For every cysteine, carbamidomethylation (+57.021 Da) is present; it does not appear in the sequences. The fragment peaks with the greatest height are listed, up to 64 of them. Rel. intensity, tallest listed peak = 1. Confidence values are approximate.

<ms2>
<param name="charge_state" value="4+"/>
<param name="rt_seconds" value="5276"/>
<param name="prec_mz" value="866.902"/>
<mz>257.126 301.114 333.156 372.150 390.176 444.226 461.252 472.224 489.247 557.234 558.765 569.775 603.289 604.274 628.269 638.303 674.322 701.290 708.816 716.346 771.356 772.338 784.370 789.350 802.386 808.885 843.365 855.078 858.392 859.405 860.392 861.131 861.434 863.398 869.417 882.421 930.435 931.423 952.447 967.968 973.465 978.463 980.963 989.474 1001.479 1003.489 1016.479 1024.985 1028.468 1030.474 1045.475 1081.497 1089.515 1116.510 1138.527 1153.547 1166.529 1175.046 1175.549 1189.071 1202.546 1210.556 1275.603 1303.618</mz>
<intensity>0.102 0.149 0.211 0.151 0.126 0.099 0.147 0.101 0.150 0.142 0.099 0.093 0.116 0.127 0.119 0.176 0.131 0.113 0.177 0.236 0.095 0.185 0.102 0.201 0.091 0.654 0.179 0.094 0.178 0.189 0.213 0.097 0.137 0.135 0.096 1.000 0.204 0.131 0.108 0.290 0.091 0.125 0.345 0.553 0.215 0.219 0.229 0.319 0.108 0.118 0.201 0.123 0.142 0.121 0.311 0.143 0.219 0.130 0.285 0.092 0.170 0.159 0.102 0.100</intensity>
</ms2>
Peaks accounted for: 603.29 is y6; 674.32 is y7 +A; 802.39 is y8 +Q; 859.41 is y9 +G; 930.44 is y10 +A; 1001.48 is y11 +A; 1138.53 is y12 +H; 569.78 is y12 2+; 1275.60 is y13 +H; 638.30 is y13 2+; 716.35 is y15 2+ +GV; 808.89 is y17 2+ +GQ; 882.42 is y18 2+ +F; 989.47 is y20 2+ +GR[Deamidated]; 1024.99 is y21 2+ +A; 1089.52 is y22 2+ +E; 1175.05 is y24 2+ +GN; 1210.56 is y25 2+ +A; 333.16 is b3 +FGQ; 390.18 is b4 +G; 489.25 is b5 +V; 604.27 is b6 +D; 789.35 is b8 +NA; 860.39 is b9 +A; 1045.48 is b11 +GQ; 1116.51 is b12 +A; 1303.62 is b27 2+; 784.37 is y8-H2O; 952.45 is y19-NH3 2+; 980.96 is y20-NH3 2+; 1016.48 is y21-NH3 2+; 1166.53 is y24-NH3 2+; 472.22 is b5-NH3; 701.29 is b7-NH3; 771.36 is b8-H2O; 772.34 is b8-NH3; 843.37 is b9-NH3; 461.25 is a5; 257.13 is internal NAA; 301.11 is internal DNA; 372.15 is internal DNAA; 1175.55 is y24 2+ isotope
Best hit: FGQGVDNAAGQAGNEAGR[Deamidated]FGQGVHHAAGQAGNEAGR
Confidence: very likely, 90%
Mods: citrullination on R18
Formula: C142H214N52O51
Intensity explained: 75%
Bond coverage: 22 of 35
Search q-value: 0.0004
Source protein: Suprabasin (SBSN, Q6UWP8)
Protein positions: 152-187
Organism: Homo sapiens
Neutral mass: 3463.579 Da

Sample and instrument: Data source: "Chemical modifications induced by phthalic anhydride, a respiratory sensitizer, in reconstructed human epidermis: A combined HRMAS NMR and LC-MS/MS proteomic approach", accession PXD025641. The sample analysed here came from Homo sapiens. Experimental condition: material: reconstructed human epidermis. Peptides were produced with trypsin as the protease. The peptides were measured on Q Exactive HF.